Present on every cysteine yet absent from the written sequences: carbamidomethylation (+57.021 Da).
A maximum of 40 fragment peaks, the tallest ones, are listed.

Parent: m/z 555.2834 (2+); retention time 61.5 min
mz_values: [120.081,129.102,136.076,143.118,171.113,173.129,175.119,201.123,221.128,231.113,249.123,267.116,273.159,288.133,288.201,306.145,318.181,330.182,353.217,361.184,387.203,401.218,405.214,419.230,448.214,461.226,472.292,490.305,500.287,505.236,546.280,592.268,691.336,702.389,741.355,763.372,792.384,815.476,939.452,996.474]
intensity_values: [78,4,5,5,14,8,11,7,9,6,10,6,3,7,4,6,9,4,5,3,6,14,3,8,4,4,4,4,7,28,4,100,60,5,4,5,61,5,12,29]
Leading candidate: LGFTVSGSGER, probability 99%
Chemical formula: C47H76N14O17
Error: +0.9 ppm
Intensity explained: 88%
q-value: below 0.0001
Assignments:
120.081 → F immonium
143.118 → a2
171.113 → b2
173.129 → internal TV-CO
175.119 → y1
201.123 → internal TV
221.128 → internal FT-CO
231.113 → internal FT-H2O
249.123 → internal FT
288.133 → internal GFT-H2O
306.145 → internal GFT
318.181 → b3
361.184 → y3
401.218 → b4-H2O
405.214 → internal GFTV
419.230 → b4
448.214 → y4
461.226 → y9-H2O++
500.287 → b5-H2O
505.236 → y5
546.280 → prec-H2O++
592.268 → y6
691.336 → y7
792.384 → y8
939.452 → y9
996.474 → y10

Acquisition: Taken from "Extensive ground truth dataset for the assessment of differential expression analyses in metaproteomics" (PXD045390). A ground-truth metaproteomics dataset built to benchmark statistical methods for differential protein abundance. Six microbes were grown in biological quadruplicate under one or two conditions (temperature, light, medium, or closely related strains) and their peptides were mixed at defined ratios into three background matrices (mouse feces, sterile corn root, gnotobiotic mouse feces), giving 13 mixes of different complexity in quadruplicate; pure cultures were also measured. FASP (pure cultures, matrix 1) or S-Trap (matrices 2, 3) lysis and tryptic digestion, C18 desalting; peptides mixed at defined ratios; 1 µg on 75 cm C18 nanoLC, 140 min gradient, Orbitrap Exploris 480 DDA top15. The enzyme used for digestion was trypsin. Peptides were fragmented with HCD and the spectra were recorded on Orbitrap Exploris 480.